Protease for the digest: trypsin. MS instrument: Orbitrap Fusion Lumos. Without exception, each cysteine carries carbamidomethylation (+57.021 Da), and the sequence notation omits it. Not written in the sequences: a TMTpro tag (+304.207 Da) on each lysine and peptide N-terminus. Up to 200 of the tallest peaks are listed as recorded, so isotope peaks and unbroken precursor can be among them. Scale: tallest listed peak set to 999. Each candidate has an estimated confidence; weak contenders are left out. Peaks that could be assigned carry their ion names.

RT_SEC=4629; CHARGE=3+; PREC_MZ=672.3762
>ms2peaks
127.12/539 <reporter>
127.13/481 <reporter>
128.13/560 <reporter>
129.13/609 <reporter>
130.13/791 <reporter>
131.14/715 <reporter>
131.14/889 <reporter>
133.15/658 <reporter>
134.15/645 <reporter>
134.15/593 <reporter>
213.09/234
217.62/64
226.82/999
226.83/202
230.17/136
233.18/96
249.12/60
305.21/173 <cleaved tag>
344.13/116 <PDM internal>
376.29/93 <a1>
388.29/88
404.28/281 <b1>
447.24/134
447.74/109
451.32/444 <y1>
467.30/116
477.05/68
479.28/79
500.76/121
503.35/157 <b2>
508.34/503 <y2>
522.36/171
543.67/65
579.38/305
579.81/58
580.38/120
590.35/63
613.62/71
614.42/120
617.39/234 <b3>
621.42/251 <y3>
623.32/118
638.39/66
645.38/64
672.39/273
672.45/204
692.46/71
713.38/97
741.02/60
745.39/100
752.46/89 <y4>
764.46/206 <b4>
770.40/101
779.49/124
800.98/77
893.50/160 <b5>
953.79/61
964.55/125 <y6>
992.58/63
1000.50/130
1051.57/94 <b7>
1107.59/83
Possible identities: {"VVNFEGTPDMIGK": "99%"}
Monoisotopic mass: 2014.1054 Da; Precursor mass error: +0.7 ppm; Matched intensity: 65%; Residues the ladder does not order: G6-T7, P8-D9